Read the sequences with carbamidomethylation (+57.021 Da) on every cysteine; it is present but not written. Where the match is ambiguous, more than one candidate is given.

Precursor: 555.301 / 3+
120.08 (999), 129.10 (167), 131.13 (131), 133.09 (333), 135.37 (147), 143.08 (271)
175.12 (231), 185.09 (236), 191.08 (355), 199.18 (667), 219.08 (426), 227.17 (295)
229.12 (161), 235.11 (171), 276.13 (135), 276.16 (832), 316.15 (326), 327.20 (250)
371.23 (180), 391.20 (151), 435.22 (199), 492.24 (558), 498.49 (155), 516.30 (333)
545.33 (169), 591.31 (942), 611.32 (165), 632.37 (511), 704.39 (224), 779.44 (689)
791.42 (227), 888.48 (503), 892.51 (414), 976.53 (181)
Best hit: LISDLFSPSIVTDTR, probability 99%
Modifications: none; Molecular formula: C74H122N18O25; Calculated monoisotopic mass: 1662.8829 Da; Matched intensity: 56%; Bonds covered: 9 of 14; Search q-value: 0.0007; Protein's organism: Caenorhabditis elegans
Fragment assignments: 120.08 -> imm F; 175.12 -> y1; 185.09 -> int(SP); 199.18 -> a2; 227.17 -> b2; 229.12 -> int(DL); 235.11 -> int(FS); 276.16 -> y2; 316.15 -> int(ISD); 391.20 -> y3; 492.24 -> y4; 591.31 -> y5; 704.39 -> y6; 791.42 -> y7; 888.48 -> y8

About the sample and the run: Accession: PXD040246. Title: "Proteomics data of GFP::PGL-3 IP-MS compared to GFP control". Sample: Caenorhabditis elegans. Embryo extracts incubated with GFP-Trap beads, washed, boiled in SDS buffer, SDS-PAGE and in-gel digestion; nanoLC (C18, 73-min gradient) on Orbitrap Exploris 480 with FAIMS Pro (CV -45/-65), DDA, label-free quantification. The sample: material: embryos; treatment: heat stress (26 °C); extract: GFP-Trap immunoprecipitation. Enzyme: trypsin. The fragmentation method was HCD, and the measurements were made on Orbitrap Exploris 480.